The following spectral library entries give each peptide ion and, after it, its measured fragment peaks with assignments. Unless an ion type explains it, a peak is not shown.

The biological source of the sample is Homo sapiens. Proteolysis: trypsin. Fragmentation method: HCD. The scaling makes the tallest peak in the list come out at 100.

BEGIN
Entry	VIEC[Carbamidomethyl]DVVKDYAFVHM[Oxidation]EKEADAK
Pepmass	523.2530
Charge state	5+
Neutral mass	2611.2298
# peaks
102.055 = 13 E immonium
120.081 = 14 F immonium
129.102 = 81 y1-18
133.043 = 10 C(cam) immonium
136.076 = 36 Y immonium
147.112 = 13 y1
185.165 = 100 a2
213.160 = 30 b2
218.150 = 77 y2
440.879 = 12 y11^3
537.747 = 19 y9^2
587.280 = 15 y10^2
599.954 = 11 y15^3
632.974 = 11 y16^3
660.815 = 26 y11^2
666.001 = 11 y17^3
696.335 = 14 y12^2
704.342 = 40 y18^3
757.684 = 24 y19^3
800.700 = 33 y20^3
835.380 = 15 y14^2
899.431 = 11 y15^2
END
Probability correct: 0.99

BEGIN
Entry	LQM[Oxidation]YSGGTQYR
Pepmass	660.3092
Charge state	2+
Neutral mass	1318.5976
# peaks
136.076 = 3 Y immonium
175.120 = 10 y1
225.124 = 24 b2-17
242.151 = 82 b2
276.102 = 5 QM[Oxidation] internal
283.112 = 22 M[Oxidation]Y-28 internal
311.108 = 12 M[Oxidation]Y internal
325.190 = 3 b3-64
338.182 = 6 y2
389.186 = 28 b3
466.240 = 4 y3
507.736 = 20 y9-64^2
530.731 = 5 y9-18^2
539.741 = 10 y9^2
567.293 = 5 y4
594.763 = 21 y10-18^2
603.770 = 4 y10^2
628.310 = 6 parent-64^2
681.333 = 68 y6
768.367 = 100 y7
931.429 = 91 y8
1014.466 = 68 y9-64
1078.464 = 97 y9
END
Probability correct: 0.99